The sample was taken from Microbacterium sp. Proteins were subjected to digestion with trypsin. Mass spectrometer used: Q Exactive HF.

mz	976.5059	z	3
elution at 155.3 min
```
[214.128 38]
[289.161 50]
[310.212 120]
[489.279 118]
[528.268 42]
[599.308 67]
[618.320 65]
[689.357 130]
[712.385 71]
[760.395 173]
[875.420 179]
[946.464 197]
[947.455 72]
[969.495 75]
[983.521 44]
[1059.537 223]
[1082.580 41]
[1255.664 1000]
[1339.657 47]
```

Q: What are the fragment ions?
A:
- 289.16: y3
- 489.28: y5
- 618.32: y6
- 689.36: y7
- 760.40: y8
- 875.42: y9
- 946.46: y10
- 1059.54: y11
- 1255.66: y13
- 528.27: b5
- 599.31: b6
- 712.39: b7
- 969.50: b9
- 1082.58: b10
- 1339.66: b13
- 214.13: y2-H2O
- 310.21: int(IPV)

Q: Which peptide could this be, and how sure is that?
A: VADLEAIEQIADAYGIPVLADAAESLGGR
ID confidence: secure

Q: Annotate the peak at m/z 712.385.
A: m/z 712.385 is due to b7, that is, the first 7 residues (VADLEAI), charge 1+.

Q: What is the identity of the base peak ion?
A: At m/z 1255.664: y13, corresponding to the last 13 residues (PVLADAAESLGGR), charge 1+.

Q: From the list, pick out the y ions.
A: y3, y5, y6, y7, y8, y9, y10, y11 and y13.